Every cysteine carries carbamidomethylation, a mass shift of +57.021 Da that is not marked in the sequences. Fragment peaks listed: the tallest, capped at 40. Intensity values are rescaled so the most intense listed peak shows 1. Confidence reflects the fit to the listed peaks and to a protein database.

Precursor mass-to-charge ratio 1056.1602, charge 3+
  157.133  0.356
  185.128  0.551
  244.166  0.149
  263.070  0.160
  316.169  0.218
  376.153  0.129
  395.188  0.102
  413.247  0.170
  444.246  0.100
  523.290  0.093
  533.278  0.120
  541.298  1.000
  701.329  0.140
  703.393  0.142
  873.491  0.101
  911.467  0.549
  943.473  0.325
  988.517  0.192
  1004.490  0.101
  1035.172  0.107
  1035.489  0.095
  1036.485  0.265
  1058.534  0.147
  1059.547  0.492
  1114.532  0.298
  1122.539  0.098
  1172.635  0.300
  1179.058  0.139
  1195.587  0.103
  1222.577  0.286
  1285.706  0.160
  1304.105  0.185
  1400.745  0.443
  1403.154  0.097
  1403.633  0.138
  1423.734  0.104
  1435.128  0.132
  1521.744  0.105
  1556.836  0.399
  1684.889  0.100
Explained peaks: {"y4": 444.25, "y5": 541.30, "y6": 701.33, "y8": 911.47, "y9": 1058.53, "y10": 1195.59, "y18++": 1036.49, "y20++": 1114.53, "y21++": 1179.06, "y22++": 1222.58, "y23++": 1304.11, "y25++": 1435.13, "b2": 185.13, "y5-H2O": 523.29, "y18-CH4SO++": 1004.49, "a2": 157.13, "int(DM[Oxidation])": 263.07, "int(IDM[Oxidation])": 376.15}
Top candidate: ALIDM[Oxidation]YSEGVADLGEMIM[Oxidation]HFPLCPPAEK (toss-up) or ALIDM[Oxidation]YSEGVADLGEM[Oxidation]IMHFPLCPPAEK (toss-up)
From protein: Glutathione S-transferase A1 (GSTA1, Q28035)
Taxon: Bos taurus

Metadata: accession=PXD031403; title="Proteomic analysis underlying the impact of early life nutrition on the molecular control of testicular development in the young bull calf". The analysed material came from Bos taurus. Experimental condition: material: testes parenchyma. The protein sample was treated with trypsin for digestion. Acquisition details: instrument Q Exactive, fragmentation HCD.